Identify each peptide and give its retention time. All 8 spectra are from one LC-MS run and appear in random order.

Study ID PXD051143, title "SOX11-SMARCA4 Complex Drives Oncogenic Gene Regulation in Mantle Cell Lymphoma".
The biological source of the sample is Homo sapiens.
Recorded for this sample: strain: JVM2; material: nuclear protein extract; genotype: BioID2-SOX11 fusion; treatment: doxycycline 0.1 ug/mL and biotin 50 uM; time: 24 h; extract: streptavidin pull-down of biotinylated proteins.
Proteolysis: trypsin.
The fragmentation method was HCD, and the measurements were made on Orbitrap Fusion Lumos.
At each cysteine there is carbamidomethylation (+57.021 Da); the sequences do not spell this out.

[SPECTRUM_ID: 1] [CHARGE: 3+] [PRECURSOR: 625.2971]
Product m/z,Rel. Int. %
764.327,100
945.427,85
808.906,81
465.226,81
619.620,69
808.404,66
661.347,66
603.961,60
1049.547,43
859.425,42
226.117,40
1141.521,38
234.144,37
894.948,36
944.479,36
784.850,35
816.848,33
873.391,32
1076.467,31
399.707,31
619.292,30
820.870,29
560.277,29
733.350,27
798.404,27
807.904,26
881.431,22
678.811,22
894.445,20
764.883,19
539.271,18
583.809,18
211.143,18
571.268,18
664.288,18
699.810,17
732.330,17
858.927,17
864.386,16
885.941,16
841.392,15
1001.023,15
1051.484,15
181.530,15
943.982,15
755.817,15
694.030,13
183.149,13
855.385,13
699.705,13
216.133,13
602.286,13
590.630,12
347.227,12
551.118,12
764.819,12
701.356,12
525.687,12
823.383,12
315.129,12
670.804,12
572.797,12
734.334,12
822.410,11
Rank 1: KIM(ox)EQSPDMHNAEISK [99%]
Assignments:
216.133: y(2)-18
234.144: y(2)
315.129: NAE internal
347.227: y(3)
399.707: y(7)^2
465.226: y(8)^2
571.268: y(10)^2
603.961: p-64^3
619.292: p-18^3
619.620: p-17^3
661.347: y(6)
664.288: b(11)^2
678.811: y(12)^2
699.810: b(12)^2
733.350: b(6)
755.817: b(13)-17^2
764.327: b(13)^2
784.850: y(14)-64^2
798.404: y(7)
816.848: y(14)^2
820.870: b(14)^2
841.392: y(15)-64^2
855.385: b(15)-18^2
864.386: b(15)^2
873.391: y(15)^2
881.431: b(8)-64
945.427: b(8)
1076.467: b(9)
1141.521: y(10)
tR = 12.2 min

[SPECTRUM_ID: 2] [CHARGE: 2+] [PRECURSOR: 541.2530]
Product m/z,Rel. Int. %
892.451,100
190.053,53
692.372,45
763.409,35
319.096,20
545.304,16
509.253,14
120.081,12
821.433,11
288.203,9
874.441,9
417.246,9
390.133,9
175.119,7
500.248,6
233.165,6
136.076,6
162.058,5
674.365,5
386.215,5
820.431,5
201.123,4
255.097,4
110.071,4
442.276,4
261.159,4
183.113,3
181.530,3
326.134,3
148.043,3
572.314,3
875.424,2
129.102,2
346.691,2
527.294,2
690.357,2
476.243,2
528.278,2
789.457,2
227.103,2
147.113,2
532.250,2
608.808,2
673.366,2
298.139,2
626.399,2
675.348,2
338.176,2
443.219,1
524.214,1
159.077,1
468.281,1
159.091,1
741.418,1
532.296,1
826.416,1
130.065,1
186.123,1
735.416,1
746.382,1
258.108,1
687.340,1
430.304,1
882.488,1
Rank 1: (ac)-M(ox)EAFQELR [99%]
Assignments:
120.081: imm. F
162.058: a(1)
175.119: y(1)
190.053: b(1)
255.097: b(2)-64
258.108: QE internal
288.203: y(2)
319.096: b(2)
326.134: b(3)-64
338.176: y(5)-17^2
346.691: y(5)^2
390.133: b(3)
417.246: y(3)
509.253: p-64^2
527.294: y(4)-18
528.278: y(4)-17
532.250: p-18^2
545.304: y(4)
674.365: y(5)-18
675.348: y(5)-17
692.372: y(5)
746.382: y(6)-17
763.409: y(6)
874.441: y(7)-18
875.424: y(7)-17
892.451: y(7)
tR = 49.0 min

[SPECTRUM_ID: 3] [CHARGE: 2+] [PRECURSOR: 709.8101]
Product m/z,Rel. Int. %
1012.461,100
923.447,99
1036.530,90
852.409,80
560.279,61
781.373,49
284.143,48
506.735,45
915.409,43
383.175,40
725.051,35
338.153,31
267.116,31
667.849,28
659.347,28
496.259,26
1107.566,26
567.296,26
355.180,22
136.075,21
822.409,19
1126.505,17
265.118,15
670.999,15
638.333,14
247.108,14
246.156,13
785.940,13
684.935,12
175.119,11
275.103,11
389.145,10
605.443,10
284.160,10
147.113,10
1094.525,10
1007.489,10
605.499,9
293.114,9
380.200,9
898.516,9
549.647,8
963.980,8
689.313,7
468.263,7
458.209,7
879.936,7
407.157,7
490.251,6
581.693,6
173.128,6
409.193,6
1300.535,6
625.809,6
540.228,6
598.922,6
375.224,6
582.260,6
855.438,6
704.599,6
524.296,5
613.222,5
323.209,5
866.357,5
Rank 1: EYNPPESEYYK [99%]
Assignments:
136.075: imm. Y
147.113: y(1)
265.118: a(2)
275.103: b(2)-18
293.114: b(2)
389.145: b(3)-18
407.157: b(3)
458.209: y(7)^2
506.735: y(8)^2
540.228: PPESE internal
689.313: y(5)
915.409: y(7)
1012.461: y(8)
1126.505: y(9)
tR = 25.4 min

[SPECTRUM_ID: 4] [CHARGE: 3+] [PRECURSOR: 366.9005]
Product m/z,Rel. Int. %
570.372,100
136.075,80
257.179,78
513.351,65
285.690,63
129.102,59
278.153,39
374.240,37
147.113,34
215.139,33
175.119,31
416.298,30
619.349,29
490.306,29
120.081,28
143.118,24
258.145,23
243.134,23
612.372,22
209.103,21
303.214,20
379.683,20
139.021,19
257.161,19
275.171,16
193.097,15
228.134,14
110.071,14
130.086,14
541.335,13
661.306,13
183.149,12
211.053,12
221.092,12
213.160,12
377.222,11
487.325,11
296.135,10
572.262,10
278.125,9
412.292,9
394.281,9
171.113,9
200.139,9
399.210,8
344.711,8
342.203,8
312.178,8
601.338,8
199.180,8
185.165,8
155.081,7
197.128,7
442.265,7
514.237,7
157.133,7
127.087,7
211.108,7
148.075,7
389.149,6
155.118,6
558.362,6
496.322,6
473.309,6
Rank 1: GLKLEAIVQK [99%]
Assignments:
129.102: y(1)-18
130.086: y(1)-17
143.118: a(2)
147.113: y(1)
171.113: b(2)
257.161: y(2)-18
258.145: y(2)-17
275.171: y(2)
374.240: y(3)
394.281: b(4)-18
412.292: b(4)
487.325: y(4)
541.335: b(5)
558.362: y(5)
612.372: b(6)
tR = 31.9 min

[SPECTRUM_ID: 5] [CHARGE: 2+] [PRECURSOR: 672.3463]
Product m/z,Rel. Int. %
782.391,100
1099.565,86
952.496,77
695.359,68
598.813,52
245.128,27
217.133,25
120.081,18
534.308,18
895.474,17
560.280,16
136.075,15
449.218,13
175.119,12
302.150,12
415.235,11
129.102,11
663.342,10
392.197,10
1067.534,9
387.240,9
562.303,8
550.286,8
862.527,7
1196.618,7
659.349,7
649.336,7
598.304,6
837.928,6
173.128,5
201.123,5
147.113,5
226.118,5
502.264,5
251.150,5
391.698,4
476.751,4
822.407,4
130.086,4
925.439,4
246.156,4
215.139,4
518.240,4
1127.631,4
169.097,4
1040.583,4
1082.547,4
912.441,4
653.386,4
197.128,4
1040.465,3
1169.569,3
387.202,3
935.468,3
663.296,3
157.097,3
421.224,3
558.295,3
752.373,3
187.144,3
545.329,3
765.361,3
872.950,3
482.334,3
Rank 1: FPFGISPAQSHR [99%]
Assignments:
120.081: imm. F
169.097: PA internal
173.128: IS-28 internal
175.119: y(1)
201.123: IS internal
217.133: a(2)
245.128: b(2)
302.150: PFG internal
391.698: y(7)^2
392.197: b(3)
415.235: PFGI internal
421.224: a(4)
449.218: b(4)
476.751: y(9)^2
502.264: PFGIS internal
534.308: a(5)
550.286: y(10)^2
562.303: b(5)
598.304: y(5)
598.813: y(11)^2
649.336: b(6)
663.342: p-18^2
695.359: y(6)
765.361: y(7)-17
782.391: y(7)
895.474: y(8)
935.468: y(9)-17
952.496: y(9)
1082.547: y(10)-17
1099.565: y(10)
1169.569: b(11)
1196.618: y(11)
tR = 40.5 min

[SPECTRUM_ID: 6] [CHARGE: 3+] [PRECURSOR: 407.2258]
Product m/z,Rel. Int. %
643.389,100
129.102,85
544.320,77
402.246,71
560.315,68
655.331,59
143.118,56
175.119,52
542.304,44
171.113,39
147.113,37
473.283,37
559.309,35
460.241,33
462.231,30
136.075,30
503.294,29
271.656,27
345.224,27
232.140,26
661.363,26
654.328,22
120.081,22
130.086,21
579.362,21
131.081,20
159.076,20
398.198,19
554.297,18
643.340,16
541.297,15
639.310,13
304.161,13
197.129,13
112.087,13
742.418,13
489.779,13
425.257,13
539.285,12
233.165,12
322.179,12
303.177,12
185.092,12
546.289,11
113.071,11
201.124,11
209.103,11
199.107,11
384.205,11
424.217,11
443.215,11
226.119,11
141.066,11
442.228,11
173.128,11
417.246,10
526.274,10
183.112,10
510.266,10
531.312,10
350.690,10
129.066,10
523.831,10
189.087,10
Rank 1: KTTEVTGTGLGR [99%]
Assignments:
112.087: imm. R-17
175.119: y(1)
232.140: y(2)
271.656: y(6)-18^2
322.179: y(7)-18^2
345.224: y(3)
402.246: y(4)
442.228: b(4)-18
443.215: b(4)-17
460.241: b(4)
503.294: y(5)
531.312: a(5)
541.297: b(5)-18
542.304: y(6)-18
546.289: y(11)^2
559.309: b(5)
560.315: y(6)
661.363: y(7)
742.418: y(8)-18
tR = 8.9 min

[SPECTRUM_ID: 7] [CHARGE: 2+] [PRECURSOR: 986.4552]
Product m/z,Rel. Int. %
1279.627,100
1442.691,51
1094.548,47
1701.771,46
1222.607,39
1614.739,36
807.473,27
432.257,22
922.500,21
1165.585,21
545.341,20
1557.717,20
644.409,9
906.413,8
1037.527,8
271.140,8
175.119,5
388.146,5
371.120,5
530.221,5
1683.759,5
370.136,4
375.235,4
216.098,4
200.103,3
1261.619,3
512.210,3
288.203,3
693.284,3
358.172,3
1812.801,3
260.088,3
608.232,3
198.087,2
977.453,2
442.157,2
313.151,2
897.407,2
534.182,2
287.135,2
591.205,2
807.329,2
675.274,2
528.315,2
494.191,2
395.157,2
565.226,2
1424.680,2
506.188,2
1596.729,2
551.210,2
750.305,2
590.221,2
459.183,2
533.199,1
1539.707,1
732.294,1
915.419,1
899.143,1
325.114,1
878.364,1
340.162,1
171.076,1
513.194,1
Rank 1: AAQSGDYGGAGDDYVLGSLR [99%]
Assignments:
175.119: y(1)
198.087: QS-18 internal
200.103: AQ internal
216.098: QS internal
260.088: SGD internal
271.140: b(3)
287.135: AQS internal
288.203: y(2)
340.162: b(4)-18
358.172: b(4)
375.235: y(3)
388.146: QSGD internal
432.257: y(4)
512.210: b(6)-18
513.194: b(6)-17
528.315: y(5)-17
530.221: b(6)
545.341: y(5)
644.409: y(6)
675.274: b(7)-18
693.284: b(7)
732.294: b(8)-18
750.305: b(8)
807.329: b(9)
807.473: y(7)
878.364: b(10)
906.413: y(18)-18^2
915.419: y(18)^2
922.500: y(8)
977.453: p-18^2
1037.527: y(9)
1094.548: y(10)
1165.585: y(11)
1222.607: y(12)
1261.619: y(13)-18
1279.627: y(13)
1424.680: y(14)-18
1442.691: y(14)
1539.707: y(15)-18
1557.717: y(15)
1596.729: y(16)-18
1614.739: y(16)
1683.759: y(17)-18
1701.771: y(17)
1812.801: y(18)-17
tR = 49.1 min

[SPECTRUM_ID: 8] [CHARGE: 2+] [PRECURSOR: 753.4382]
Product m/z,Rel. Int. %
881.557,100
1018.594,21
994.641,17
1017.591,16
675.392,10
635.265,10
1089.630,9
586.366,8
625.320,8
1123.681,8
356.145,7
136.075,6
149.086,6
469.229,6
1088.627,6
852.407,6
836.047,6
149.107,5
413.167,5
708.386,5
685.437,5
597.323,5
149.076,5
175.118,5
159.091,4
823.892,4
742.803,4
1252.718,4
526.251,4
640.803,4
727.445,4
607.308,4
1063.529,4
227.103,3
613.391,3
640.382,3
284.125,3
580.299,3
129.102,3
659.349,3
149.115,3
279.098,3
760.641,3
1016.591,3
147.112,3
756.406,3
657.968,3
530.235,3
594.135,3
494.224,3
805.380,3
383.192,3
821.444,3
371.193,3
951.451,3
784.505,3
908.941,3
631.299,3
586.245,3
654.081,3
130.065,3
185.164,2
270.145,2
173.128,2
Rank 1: VGPEELPVVGQLLR [99%]
Assignments:
129.102: a(2)
175.118: y(1)
227.103: PE internal
284.125: GPE internal
356.145: PEE internal
383.192: b(4)
413.167: GPEE internal
469.229: PEEL internal
494.224: b(5)-18
586.366: y(5)
597.323: a(6)
607.308: b(6)-18
625.320: b(6)
675.392: y(12)^2
685.437: y(6)
784.505: y(7)
821.444: b(8)
881.557: y(8)
994.641: y(9)
1123.681: y(10)
1252.718: y(11)
tR = 79.4 min